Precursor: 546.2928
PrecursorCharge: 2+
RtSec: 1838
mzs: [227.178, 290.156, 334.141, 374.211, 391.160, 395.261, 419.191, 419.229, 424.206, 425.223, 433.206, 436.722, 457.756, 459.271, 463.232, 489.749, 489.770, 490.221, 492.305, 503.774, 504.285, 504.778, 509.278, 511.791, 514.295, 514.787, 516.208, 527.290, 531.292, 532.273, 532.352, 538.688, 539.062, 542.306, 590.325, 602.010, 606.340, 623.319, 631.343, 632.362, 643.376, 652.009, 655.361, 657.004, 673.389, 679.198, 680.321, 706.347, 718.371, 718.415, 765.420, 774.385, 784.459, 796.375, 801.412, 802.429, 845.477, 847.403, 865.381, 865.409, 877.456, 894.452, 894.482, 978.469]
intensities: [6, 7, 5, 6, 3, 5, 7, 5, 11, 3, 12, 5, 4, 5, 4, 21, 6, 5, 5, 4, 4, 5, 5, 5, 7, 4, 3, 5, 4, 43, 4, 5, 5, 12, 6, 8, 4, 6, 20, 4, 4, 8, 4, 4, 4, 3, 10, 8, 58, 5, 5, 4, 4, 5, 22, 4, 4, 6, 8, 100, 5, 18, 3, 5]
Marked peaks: y7 865.409, y6 718.371, y4 532.273, y7-CH4SO 801.412, y8++ 489.749, y5 631.343, b5-H2O 542.306, y7++ 433.206, y7-H2O++ 424.206, p-CH4SO++ 514.295, y3 419.191, b3 374.211, y7-H2O 847.403, b2 227.178, internal M(+15.99)SV 334.141, b7 802.429, b6 673.389
What it could be:
#1 IIM(+15.99)SVLEDR (confidence 0.99)
Mods: oxidation on M3
Mass error: +1.6 ppm
Bond coverage: 7 of 8
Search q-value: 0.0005
Protein's organism: Bos taurus
Observed mass: 1090.571 Da
Residues whose order the peaks leave open: D8-R9

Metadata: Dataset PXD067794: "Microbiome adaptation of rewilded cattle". Derived from Bos taurus. Conditions of this sample: material: feces; setting: rewilded free-ranging herd, forest and coastal foraging; extract: microbial cell protein, in-gel tryptic digest. The protease used was trypsin. MS/MS acquired on timsTOF Pro.